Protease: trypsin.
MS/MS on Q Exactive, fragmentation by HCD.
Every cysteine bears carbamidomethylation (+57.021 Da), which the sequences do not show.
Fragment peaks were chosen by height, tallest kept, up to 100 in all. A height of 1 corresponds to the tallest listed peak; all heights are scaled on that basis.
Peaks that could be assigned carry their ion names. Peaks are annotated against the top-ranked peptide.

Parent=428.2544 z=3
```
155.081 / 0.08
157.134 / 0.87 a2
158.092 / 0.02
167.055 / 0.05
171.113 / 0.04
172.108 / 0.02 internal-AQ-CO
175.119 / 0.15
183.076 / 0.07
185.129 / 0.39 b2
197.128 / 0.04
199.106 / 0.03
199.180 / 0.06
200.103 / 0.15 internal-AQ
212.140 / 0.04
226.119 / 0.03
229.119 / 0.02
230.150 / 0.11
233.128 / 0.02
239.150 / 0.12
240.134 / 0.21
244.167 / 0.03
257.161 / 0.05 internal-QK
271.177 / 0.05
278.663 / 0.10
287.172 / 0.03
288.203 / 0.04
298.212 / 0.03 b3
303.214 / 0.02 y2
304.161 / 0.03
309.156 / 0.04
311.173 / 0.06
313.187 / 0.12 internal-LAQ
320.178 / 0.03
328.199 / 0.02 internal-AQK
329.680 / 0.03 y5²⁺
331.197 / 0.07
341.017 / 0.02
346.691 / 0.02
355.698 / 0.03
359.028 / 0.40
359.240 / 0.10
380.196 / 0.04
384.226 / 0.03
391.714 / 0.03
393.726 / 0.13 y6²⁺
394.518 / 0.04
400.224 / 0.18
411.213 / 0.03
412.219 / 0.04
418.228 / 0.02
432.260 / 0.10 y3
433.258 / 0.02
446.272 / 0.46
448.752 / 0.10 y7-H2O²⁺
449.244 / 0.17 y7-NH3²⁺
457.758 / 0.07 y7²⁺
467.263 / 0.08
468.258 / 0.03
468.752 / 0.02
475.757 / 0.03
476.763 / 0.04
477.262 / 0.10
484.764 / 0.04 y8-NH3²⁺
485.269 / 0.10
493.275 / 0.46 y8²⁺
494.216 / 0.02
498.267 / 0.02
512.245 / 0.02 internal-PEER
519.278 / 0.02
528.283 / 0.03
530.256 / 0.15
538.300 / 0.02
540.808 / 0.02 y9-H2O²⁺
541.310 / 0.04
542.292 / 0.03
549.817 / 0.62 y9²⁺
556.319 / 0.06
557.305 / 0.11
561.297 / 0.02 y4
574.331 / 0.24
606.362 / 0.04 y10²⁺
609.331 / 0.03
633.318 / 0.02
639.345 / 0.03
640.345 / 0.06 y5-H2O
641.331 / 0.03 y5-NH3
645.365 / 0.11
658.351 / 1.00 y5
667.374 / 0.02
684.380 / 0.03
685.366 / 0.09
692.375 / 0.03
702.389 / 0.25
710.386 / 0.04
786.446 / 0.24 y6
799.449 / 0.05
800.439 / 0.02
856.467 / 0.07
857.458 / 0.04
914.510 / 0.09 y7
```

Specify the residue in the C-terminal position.
Lysine, symbol K.

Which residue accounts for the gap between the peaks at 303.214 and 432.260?
The residue matching the gap of 129.046 is glutamate (E), residue mass 129.043.

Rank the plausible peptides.
ALLAQKPEERK (very high)
Looks chimeric with: TKTPGPGAQSALR, 3+, precursor 428.57. Ions: 175.119 is y1, 230.150 is b2, 288.203 is y2, 331.197 is b3, 359.240 is y3, 446.272 is y4, 485.269 is b5, 574.331 is y5, 639.345 is b7, 645.365 is y6, 702.389 is y7, 710.386 is b8, 856.467 is y9